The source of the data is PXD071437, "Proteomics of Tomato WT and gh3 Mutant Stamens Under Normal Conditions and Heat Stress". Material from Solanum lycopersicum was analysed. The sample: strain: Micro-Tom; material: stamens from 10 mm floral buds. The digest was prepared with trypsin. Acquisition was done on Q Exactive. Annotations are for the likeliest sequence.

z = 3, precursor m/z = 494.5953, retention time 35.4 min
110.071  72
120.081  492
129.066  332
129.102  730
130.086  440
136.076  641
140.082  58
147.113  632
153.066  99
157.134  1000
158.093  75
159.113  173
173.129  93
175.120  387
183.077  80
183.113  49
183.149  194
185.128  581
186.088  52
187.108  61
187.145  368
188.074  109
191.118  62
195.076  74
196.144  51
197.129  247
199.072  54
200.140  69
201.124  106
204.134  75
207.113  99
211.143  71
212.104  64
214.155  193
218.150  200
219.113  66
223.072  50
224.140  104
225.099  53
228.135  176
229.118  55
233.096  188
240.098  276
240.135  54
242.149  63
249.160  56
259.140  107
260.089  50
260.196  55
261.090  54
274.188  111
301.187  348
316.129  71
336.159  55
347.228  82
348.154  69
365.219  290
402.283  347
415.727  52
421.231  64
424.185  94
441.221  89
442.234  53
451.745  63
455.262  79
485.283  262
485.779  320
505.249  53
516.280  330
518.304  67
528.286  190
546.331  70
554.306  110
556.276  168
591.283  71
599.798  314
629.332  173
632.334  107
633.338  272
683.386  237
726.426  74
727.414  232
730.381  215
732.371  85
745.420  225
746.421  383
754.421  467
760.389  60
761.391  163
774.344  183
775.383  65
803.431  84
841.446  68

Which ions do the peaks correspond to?
y_1 +K: 147.113
y_2 +L: 260.196
y_3 +S: 347.228
y_5 +QA: 546.331
y_6 +H: 683.386
y_7 +A: 754.421
y_11²⁺: 556.276
y_12²⁺ +S: 599.798
b_2 +AL: 185.128
y_1-H2O: 129.102
y_1-NH3: 130.086
y_4-NH3²⁺: 201.124
y_12-NH3²⁺: 591.283
a_2: 157.134
internal-SGD: 260.089
imm. H: 110.071

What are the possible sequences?
ALVSGDNAAHQASLK, high

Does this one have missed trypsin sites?
Missed cleavages: none.